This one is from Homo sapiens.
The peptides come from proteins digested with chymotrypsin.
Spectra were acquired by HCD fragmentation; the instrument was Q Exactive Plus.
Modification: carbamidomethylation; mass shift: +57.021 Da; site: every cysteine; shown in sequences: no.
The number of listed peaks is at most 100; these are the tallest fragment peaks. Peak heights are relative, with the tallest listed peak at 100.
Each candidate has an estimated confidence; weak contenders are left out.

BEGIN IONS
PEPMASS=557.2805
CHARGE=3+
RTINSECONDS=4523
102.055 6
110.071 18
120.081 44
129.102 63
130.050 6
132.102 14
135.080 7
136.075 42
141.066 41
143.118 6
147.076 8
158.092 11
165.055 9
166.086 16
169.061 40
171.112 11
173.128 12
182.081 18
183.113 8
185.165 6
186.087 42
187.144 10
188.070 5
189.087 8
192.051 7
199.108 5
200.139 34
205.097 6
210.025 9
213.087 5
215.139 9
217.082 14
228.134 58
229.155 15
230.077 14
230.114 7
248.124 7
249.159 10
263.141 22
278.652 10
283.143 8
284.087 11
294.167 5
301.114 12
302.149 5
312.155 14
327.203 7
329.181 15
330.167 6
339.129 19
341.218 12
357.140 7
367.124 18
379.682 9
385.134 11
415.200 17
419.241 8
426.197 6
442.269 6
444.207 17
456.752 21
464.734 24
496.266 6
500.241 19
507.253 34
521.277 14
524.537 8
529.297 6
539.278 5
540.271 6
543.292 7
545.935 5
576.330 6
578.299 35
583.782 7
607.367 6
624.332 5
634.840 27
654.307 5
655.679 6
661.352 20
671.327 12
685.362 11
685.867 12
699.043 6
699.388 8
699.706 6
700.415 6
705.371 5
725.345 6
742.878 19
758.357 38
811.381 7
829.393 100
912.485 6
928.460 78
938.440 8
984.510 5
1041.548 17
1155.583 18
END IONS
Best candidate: ANDTLNIVASDHRPF - 99%
Modified residues: none
Chemical formula: C72H112N22O24
Monoisotopic mass: 1668.8220 Da
Error: -1.4 ppm
Backbone bonds with an ion: 13 of 14
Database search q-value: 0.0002
Protein's organism: Homo sapiens
Assigned peaks: 829.39 = y7, 928.46 = y8, 228.13 = LN internal, 120.08 = F immonium, 186.09 = b2, 169.06 = b2-NH3, 758.36 = y6, 578.30 = y10^2, 200.14 = LN-CO internal, 634.84 = y11^2, 464.73 = y8^2, 263.14 = y2, 742.88 = y13^2, 1155.58 = y10, 110.07 = H immonium, 415.20 = y7^2, 444.21 = NDTL internal, 1041.55 = y9, 166.09 = y1, 329.18 = TLN internal, 230.08 = ND internal, 312.16 = DTL-H2O internal, 217.08 = DT internal, 521.28 = y9^2, 671.33 = y5, 685.87 = y12^2 M+1, 301.11 = b3, 341.22 = LNI internal, 385.13 = b4-NH3, 158.09 = a2, 284.09 = b3-NH3, 685.36 = y12^2, 171.11 = VA internal, 187.14 = TL-CO internal, 278.65 = y4^2, 215.14 = TL internal, 379.68 = y6^2, 189.09 = DT-CO internal, 419.24 = y3, 327.20 = NIV internal, 811.38 = y7-H2O, 143.12 = VA-CO internal, 912.49 = b9, 442.27 = TLNI internal, 725.35 = b7-NH3, 330.17 = DTL internal, 294.17 = HR internal